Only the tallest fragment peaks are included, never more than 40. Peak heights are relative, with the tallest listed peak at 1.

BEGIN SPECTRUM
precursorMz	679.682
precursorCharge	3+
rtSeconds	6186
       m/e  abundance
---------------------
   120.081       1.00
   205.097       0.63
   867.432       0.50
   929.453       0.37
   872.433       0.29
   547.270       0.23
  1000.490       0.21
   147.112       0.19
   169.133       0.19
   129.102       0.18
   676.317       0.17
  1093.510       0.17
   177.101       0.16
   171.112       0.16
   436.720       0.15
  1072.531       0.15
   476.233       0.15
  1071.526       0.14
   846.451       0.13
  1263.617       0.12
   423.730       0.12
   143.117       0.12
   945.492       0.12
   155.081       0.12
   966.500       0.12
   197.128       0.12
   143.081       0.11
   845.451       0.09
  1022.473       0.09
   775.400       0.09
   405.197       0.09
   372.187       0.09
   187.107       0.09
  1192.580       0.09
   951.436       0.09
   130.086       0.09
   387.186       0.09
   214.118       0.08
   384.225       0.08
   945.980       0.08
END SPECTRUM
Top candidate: unassigned
Observed mass: 2036.024 Da

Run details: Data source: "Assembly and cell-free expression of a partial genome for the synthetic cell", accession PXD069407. The sample was digested using trypsin. Recorded on Q Exactive.